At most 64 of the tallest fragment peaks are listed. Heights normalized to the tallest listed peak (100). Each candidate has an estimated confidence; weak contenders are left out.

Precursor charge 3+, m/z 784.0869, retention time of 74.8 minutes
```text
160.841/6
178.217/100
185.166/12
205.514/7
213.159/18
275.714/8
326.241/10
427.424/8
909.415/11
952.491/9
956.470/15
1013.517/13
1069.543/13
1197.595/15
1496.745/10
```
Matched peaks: b2 at 213.159, y17++ at 956.470, y10 at 1197.595, y19++ at 1069.543, a2 at 185.166, b3 at 326.241, y12 at 1496.745
Plausible peptides:
- VIILGDSGVGK(+114.04)TSLMNQYVNK, high
PTMs: a diglycine remnant of ubiquitin on K11; Chemical formula: C102H172N28O33S; Theoretical neutral mass: 2349.2362 Da; Explained intensity: 36%; Cleavages seen: 5 of 20; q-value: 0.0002; Species: Homo sapiens; Neutral mass: 2349.239 Da; Residues whose order the peaks leave open: V1-I2, G5-V9, G10-K11, T12-K21

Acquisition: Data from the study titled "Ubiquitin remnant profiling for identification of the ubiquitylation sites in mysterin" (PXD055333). The sample was prepared from Homo sapiens. Experimental condition: strain: HEK293T; material: cells; genotype: mysterin wild type overexpression; extract: K-ε-GG ubiquitin remnant peptide enrichment. Proteolytic enzyme: trypsin. The spectra come from Orbitrap Fusion Lumos, and fragmentation was by HCD.